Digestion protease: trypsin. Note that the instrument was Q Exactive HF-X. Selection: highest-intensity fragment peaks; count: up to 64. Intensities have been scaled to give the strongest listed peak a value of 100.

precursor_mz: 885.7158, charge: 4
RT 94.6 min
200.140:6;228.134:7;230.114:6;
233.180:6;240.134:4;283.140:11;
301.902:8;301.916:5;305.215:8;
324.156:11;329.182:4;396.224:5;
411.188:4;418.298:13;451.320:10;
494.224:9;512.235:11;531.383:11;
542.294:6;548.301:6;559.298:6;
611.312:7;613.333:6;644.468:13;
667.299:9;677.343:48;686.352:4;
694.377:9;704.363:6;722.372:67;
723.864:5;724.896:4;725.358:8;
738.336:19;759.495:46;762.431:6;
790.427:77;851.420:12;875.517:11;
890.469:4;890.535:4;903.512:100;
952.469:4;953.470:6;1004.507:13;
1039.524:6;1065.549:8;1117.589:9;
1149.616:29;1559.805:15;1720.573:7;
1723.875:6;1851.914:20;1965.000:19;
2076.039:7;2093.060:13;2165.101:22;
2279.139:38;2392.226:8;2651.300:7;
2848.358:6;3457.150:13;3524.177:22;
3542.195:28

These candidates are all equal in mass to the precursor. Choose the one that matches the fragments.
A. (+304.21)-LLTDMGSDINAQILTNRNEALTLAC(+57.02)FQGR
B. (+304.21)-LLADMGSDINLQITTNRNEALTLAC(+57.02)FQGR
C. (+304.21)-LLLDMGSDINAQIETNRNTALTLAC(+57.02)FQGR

The answer is C.

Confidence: 0.99
Interpreted peaks:
667.30,y5
738.34,y6
851.42,y7
952.47,y8
1065.55,y9
1851.91,y16
1965.00,y17
2093.06,y18
418.30,b1
531.38,b2
644.47,b3
759.50,b4
890.54,b5
1149.62,b8
2076.04,y18-NH3
305.22,intact tag